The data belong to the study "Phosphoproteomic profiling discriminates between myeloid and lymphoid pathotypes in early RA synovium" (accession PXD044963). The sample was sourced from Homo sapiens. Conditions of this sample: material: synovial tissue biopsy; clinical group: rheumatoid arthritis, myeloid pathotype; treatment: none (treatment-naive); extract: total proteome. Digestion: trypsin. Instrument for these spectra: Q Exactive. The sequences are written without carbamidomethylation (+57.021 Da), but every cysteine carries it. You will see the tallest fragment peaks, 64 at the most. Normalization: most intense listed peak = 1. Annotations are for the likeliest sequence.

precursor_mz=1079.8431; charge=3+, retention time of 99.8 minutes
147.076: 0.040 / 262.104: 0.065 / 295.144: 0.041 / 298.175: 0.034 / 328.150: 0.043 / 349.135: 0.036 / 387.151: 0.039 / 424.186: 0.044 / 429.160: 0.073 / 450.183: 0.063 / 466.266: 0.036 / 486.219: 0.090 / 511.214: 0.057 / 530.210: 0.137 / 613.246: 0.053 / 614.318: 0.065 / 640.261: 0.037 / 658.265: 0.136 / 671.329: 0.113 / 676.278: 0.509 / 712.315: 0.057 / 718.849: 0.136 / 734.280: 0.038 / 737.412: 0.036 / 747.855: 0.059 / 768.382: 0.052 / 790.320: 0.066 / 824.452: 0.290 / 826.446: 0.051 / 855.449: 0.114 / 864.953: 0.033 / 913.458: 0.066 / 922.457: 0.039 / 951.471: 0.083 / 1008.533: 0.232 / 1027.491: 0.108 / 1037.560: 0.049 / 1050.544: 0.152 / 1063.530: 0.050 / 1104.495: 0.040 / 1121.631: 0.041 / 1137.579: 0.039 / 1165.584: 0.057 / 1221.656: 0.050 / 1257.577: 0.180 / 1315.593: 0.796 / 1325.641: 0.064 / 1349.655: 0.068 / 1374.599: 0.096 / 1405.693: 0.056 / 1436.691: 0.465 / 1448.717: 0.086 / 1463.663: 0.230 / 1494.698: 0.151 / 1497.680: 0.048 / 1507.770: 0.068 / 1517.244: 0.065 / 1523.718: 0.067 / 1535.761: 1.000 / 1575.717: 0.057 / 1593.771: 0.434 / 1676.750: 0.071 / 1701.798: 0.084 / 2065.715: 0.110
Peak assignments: -
Call: unidentified